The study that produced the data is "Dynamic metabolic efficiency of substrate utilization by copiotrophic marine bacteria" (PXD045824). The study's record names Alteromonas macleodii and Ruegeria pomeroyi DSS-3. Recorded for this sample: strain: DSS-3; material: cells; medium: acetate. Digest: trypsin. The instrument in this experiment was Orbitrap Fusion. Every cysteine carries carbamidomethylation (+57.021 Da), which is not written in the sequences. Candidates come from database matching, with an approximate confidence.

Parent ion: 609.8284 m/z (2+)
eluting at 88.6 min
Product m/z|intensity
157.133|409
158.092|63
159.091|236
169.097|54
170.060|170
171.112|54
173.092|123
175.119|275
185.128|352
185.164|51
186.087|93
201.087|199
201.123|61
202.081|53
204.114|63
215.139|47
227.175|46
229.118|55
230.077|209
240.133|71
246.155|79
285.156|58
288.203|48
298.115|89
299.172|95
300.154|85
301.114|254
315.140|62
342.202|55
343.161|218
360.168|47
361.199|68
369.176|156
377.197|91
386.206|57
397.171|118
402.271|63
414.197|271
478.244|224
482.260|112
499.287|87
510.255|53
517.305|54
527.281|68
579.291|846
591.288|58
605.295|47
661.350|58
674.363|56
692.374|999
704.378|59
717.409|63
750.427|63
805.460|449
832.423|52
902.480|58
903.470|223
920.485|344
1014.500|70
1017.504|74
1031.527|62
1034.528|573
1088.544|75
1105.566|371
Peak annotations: y1 (175.119) | y2 (246.155) | y3 (377.197) | y4 (478.244) | y5 (579.291) | y6 (692.374) | y7 (805.460) | y8 (920.485) | y9 (1034.528) | y10 (1105.566) | b2 (185.128) | b3 (299.172) | b4 (414.197) | b5 (527.281) | y1-NH3 (158.092) | y3-NH3 (360.168) | y6-H2O (674.363) | y8-H2O (902.480) | y9-NH3 (1017.504) | y10-NH3 (1088.544) | b4-NH3 (397.171) | b5-NH3 (510.255) | a2 (157.133) | a4 (386.206) | a5 (499.287) | int. AN (186.087) | int. DL-CO (201.123) | int. ND-CO (202.081) | int. LT (215.139) | int. LL (227.175) | int. DL (229.118) | int. ND (230.077) | int. AND (301.114) | int. DLL (342.202) | int. NDL (343.161)
Assignment: IANDLLTTMAR - 99%
Mods: none
Chemical formula: C51H91N15O17S
Monoisotopic mass: 1217.6438 Da
Matched intensity: 74%
Bond coverage: 10 of 10
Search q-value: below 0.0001
Species: Ruegeria pomeroyi
Neutral mass: 1217.642 Da